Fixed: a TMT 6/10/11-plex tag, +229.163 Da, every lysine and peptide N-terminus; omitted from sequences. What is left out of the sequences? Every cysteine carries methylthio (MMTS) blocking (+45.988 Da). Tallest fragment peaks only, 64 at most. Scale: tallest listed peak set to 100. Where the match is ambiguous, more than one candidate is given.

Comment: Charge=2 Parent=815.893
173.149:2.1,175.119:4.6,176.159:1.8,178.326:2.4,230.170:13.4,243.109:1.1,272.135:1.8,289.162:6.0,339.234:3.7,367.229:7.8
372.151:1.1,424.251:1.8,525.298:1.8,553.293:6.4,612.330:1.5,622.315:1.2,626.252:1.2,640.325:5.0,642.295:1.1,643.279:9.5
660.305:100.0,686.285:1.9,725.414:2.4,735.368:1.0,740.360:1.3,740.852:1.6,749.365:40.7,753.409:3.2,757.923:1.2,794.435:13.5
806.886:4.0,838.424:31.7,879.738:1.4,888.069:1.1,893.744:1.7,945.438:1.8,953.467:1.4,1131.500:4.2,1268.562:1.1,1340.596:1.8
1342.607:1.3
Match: HGESLW(+31.99)NQENR
Match probability: 90%
Molecular formula: C65[13C]4H104N21[15N]O24; Explained intensity: 61%; Bonds covered: 8 of 10; Species: Mus musculus; Measured neutral mass: 1629.771 Da; Order not fixed by the main ion series: N7-E9
Identified fragments: y1 at 175.119, intact tag at 230.170, internal NQ at 243.109, y2-NH3 at 272.135, y2 at 289.162, a1 at 339.234, b1 at 367.229, internal NQE at 372.151, b2 at 424.251, a3 at 525.298, b3 at 553.293, a4 at 612.330, b4-H2O at 622.315, b4 at 640.325, y5-H2O at 642.295, y5-NH3 at 643.279, y5 at 660.305, a5 at 725.414, b5 at 753.409, parent-H2O 2+ at 806.886, b6-H2O at 953.467

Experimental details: Organism: Mus musculus. Experimental condition: strain: C57BL/6J; material: quadriceps muscle; extract: TiO2 phosphopeptide enrichment (acetyl-lysine flow-through); sex: male; mixed groups: young, aged, aged + Corylin, pooled reference. Digest: trypsin. Acquired on Orbitrap Fusion Lumos.